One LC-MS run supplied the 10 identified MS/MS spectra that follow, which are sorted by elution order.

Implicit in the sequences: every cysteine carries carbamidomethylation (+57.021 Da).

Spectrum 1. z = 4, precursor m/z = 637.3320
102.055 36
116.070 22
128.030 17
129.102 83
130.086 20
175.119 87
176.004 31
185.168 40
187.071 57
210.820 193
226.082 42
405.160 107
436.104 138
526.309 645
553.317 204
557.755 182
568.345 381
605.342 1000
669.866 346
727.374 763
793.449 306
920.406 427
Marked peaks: {"605.342": "y11++", "727.374": "y13++", "526.309": "y9++", "568.345": "b6+", "669.866": "y12++", "793.449": "b9+", "553.317": "y10-NH3++", "175.119": "y1+", "187.071": "int GE", "102.055": "E immonium"}
Potential peptides: {"KPVAATPAGENGDESAPTTARPPRR": "90%"}

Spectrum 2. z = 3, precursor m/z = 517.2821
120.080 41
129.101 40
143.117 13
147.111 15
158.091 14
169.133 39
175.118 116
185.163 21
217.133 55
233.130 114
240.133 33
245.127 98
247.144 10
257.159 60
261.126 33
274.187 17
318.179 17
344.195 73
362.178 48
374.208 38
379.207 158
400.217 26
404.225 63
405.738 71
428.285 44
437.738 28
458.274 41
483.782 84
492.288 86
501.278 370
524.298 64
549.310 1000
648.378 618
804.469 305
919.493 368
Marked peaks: {"549.310": "y5+", "648.378": "y6+", "919.493": "y9+", "804.469": "y8+", "379.207": "y3+", "175.118": "y1+", "233.130": "a2+", "492.288": "y4+", "524.298": "y10++", "362.178": "y3-NH3+", "120.080": "F immonium", "374.208": "b3+", "261.126": "b2+", "400.217": "int KDGV", "318.179": "int GLF", "158.091": "y1-NH3+"}
Potential peptides: {"M(ox)IIEKDGVVGLFGR": "99%"}

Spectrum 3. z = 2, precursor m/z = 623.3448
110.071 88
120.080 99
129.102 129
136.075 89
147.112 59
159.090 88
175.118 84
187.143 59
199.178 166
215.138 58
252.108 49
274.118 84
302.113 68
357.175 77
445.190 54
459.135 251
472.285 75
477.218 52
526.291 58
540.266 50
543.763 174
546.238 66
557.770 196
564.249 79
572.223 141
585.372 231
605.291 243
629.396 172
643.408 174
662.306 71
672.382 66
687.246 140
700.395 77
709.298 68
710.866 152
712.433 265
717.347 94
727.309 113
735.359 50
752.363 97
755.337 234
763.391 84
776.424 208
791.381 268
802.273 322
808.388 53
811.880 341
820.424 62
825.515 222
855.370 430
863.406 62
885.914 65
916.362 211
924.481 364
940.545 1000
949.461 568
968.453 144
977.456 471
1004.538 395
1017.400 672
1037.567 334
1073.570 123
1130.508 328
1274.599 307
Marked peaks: {"940.545": "y8-CH4SO+", "1004.538": "y8+", "712.433": "y6-CH4SO+", "825.515": "y7-CH4SO+", "776.424": "y6+", "629.396": "y5+", "175.118": "y1+", "357.175": "b3+"}
Potential peptides: {"LQDIM(ox)VELLR": "90%"}

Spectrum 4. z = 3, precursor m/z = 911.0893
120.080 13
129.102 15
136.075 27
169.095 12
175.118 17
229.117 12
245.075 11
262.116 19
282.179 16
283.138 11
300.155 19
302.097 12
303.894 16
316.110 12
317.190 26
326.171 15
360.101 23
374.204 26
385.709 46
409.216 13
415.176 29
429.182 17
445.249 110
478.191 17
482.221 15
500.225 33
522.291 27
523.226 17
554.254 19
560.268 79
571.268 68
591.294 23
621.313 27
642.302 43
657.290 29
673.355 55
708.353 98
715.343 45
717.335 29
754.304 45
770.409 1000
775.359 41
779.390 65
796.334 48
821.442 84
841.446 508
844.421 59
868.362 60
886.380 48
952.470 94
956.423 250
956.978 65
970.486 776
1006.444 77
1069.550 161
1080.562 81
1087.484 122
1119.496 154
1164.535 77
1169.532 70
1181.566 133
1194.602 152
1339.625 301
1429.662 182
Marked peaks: {"770.409": "y7+", "970.486": "y9+", "841.446": "y8+", "956.423": "b10+", "1069.550": "y10+", "1119.496": "b11+", "1181.566": "y11-NH3+", "445.249": "y4+", "952.470": "y9-H2O+", "560.268": "y5+", "571.268": "b6+", "868.362": "b9-NH3+", "673.355": "y6+", "385.709": "y7++", "642.302": "b7+", "415.176": "int LADD", "136.075": "Y immonium", "317.190": "y3+", "360.101": "int DDE", "591.294": "y11-NH3++", "300.155": "int LAD", "175.118": "y1+", "478.191": "int ENAY", "282.179": "int APL", "326.171": "int PLD", "302.097": "int ADD", "316.110": "int ADE", "169.095": "int AP", "229.117": "int EV", "245.075": "int DE"}
Potential peptides: {"AAADELAENAYLADDEVEAPLDQAAR": "99%"}

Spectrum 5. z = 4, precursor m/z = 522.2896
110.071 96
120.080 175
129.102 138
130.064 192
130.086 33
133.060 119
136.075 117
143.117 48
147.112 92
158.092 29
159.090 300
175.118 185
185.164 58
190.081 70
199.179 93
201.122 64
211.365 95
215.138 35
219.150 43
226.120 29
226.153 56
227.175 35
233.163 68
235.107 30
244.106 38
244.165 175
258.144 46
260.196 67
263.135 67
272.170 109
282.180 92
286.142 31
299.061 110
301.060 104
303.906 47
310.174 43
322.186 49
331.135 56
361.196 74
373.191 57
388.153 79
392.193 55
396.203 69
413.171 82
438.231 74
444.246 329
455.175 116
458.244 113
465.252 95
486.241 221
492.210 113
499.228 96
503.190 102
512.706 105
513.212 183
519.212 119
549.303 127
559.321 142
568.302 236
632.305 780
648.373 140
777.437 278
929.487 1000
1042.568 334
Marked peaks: {"929.487": "y8+", "632.305": "b5+", "1042.568": "y9+", "444.246": "y4+", "568.302": "b5-CH4SO+", "129.102": "y1-H2O+", "519.212": "b4+", "465.252": "y8++", "147.112": "y1+", "282.180": "int LPA", "388.153": "b3-NH3+", "373.191": "b6++", "258.144": "y2-H2O+", "130.086": "y1-NH3+"}
Potential peptides: {"KM(ox)ENLIVSLIDEKLPAEK": "90%"}

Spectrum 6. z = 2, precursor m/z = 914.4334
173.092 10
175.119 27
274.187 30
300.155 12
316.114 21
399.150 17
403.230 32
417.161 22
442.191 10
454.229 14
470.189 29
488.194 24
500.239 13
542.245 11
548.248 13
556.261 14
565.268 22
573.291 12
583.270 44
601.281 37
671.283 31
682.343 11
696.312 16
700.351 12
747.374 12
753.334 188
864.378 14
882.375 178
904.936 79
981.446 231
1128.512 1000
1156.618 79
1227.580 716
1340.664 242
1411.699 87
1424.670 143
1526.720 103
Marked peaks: {"1128.512": "y9+", "1227.580": "y10+", "1340.664": "y11+", "981.446": "y8+", "753.334": "y6+", "882.375": "y7+", "1526.720": "y13+", "1411.699": "y12+", "583.270": "b6-H2O+", "601.281": "b6+", "470.189": "b5-H2O+", "175.119": "y1+", "488.194": "b5+", "417.161": "b4+", "565.268": "y4+", "316.114": "int AED", "399.150": "b4-H2O+", "696.312": "y5+", "548.248": "y4-NH3+", "300.155": "int DAL", "700.351": "b7+", "682.343": "b7-H2O+", "173.092": "b2+"}
Potential peptides: {"TAEDALVFVEGMQFDR": "99%"}

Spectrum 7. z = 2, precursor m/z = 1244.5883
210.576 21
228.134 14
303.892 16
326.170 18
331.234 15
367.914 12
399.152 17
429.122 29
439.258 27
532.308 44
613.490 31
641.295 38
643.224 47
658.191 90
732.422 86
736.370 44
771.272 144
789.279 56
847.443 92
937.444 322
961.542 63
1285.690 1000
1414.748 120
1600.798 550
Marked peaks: {"1285.690": "y12+", "1600.798": "y14+", "771.272": "b7-H2O+", "1414.748": "y13+", "847.443": "y8+", "658.191": "b6-H2O+", "732.422": "y7+", "789.279": "b7+", "532.308": "y5+", "429.122": "b4-H2O+", "326.170": "int EPV", "331.234": "y3+", "228.134": "int NI"}
Potential peptides: {"ESDDDNIVWEPVEIDSLSNIAK": "90%"}

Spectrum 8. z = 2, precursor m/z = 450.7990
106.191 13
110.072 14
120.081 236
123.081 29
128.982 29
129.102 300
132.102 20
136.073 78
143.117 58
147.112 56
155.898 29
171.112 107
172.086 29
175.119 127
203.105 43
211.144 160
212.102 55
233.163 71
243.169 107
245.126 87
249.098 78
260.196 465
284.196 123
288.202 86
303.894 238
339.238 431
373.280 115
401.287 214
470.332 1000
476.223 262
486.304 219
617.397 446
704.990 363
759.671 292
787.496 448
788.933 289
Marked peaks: {"470.332": "y4+", "260.196": "y2+", "617.397": "y5+", "339.238": "int PLK", "120.081": "F immonium", "486.304": "int FPLK", "211.144": "int PL", "284.196": "b3+", "373.280": "y3+", "243.169": "y2-NH3+", "171.112": "b2+", "245.126": "int FP", "143.117": "a2+", "132.102": "y1+"}
Potential peptides: {"LGLFPLKI": "99%"}

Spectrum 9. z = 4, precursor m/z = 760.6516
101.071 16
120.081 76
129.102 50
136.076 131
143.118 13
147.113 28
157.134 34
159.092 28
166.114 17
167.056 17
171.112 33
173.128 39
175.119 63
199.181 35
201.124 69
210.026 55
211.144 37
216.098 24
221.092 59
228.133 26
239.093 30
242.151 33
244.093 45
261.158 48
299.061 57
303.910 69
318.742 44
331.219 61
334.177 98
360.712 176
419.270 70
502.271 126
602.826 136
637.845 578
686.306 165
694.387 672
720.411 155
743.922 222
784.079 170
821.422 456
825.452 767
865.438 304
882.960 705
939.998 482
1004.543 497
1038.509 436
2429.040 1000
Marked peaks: {"825.452": "y14++", "882.960": "y15++", "694.387": "y12++", "637.845": "y11++", "743.922": "y13++", "360.712": "y5++", "784.079": "y20+++", "720.411": "y5+", "136.076": "Y immonium", "502.271": "y8++", "334.177": "b3+", "120.081": "F immonium", "201.124": "int LS", "175.119": "y1+", "331.219": "y2+", "221.092": "b2+", "261.158": "int FL", "244.093": "int NE", "173.128": "int LS-CO", "171.112": "int GL", "228.133": "int LN", "216.098": "int NE-CO", "166.114": "y2++", "101.071": "Q immonium", "143.118": "int GL-CO"}
Potential peptides: {"YGLLNETQDKLDYVLALSPADFLERR": "90%"}

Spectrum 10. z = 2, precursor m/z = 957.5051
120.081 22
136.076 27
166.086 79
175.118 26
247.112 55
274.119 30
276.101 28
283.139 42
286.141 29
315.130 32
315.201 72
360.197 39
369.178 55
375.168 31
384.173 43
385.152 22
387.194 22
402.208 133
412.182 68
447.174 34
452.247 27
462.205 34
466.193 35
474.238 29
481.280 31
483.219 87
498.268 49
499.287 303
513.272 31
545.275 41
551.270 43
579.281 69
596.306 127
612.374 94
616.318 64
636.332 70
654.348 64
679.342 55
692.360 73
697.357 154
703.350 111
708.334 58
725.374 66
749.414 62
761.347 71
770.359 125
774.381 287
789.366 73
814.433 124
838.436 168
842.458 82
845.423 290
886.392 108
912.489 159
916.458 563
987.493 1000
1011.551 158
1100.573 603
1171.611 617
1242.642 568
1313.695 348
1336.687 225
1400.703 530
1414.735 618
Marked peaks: {"987.493": "y12+", "1414.735": "y17+", "1171.611": "y14+", "1100.573": "y13+", "1242.642": "y15+", "916.458": "y11+", "1313.695": "y16+", "845.423": "y10+", "774.381": "y9+", "814.433": "b9+", "703.350": "y8+", "725.374": "b8-H2O+", "654.348": "b7-H2O+", "616.318": "y7+", "369.178": "b4-H2O+", "545.275": "y6+", "360.197": "y4+", "286.141": "b3+", "474.238": "y5+", "175.118": "y1+", "387.194": "b4+"}
Potential peptides: {"DVATLTAAAIAAAASAANGGAR": "99%"}

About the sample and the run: The sample derives from Polytomella sp. SAG 198.80. The sample: strain: SAG 198.80; material: cells; medium: HAP medium with acetate (1 gC/L); time: exponential growth phase. Digestion: trypsin. The measurements were made on Q Exactive HF.